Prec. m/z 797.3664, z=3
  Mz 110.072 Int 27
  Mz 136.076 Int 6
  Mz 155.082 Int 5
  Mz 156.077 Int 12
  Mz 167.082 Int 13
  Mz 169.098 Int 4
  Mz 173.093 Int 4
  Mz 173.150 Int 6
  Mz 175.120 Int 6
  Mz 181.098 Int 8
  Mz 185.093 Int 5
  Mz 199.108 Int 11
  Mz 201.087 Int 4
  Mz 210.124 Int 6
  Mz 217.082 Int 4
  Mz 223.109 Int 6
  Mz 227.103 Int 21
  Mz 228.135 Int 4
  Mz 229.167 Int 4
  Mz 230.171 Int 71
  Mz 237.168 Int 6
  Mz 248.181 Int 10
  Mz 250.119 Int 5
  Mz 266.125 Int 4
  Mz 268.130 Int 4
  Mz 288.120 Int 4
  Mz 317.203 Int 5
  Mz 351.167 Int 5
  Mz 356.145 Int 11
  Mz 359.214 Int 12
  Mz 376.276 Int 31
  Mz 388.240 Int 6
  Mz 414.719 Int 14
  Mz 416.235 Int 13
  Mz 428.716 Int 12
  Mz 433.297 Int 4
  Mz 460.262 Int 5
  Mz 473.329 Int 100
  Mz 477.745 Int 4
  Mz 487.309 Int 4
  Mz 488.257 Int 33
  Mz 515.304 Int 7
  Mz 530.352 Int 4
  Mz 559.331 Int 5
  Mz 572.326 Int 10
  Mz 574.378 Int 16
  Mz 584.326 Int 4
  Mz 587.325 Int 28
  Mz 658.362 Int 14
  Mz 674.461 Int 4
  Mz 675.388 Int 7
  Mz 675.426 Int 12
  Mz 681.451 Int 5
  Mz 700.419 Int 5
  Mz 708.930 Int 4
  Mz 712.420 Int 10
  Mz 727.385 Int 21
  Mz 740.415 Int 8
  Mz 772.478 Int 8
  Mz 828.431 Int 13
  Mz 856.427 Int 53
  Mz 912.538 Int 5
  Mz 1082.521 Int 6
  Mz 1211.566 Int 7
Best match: [+229.1629]-EEVAS[+79.9663]EPEEAAS[+79.9663]PTTPK[+229.1629], probability 99%
Modified residues: a TMT 6/10/11-plex tag on the N-terminus, phosphorylation on S5, phosphorylation on S12 and a TMT 6/10/11-plex tag on K17; Mass error: +1.2 ppm; Explained intensity: 63%; Bonds covered: 9 of 16; Organism: Mus musculus; Precursor neutral mass: 2389.077 Da; Residues the ladder does not order: S5-S12
Explained peaks: 173.093 is int EA-CO, 181.098 is int PT-H2O, 199.108 is int PT, 201.087 is int EA, 227.103 is int EP, 230.171 is whole tag, 237.168 is y2^2, 356.145 is int EPE, 359.214 is b1, 376.276 is y1, 460.262 is a2, 473.329 is y2, 488.257 is b2, 559.331 is a3, 574.378 is y3, 587.325 is b3, 658.362 is b4, 675.426 is y4, 727.385 is b5-H3PO4, 772.478 is y5, 856.427 is b6-H3PO4, 912.538 is y7-H3PO4, 1082.521 is b8-H3PO4, 1211.566 is b9-H3PO4

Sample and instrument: Species of origin: Mus musculus. Sample details: strain: C57BL/6J; material: pancreatic islets.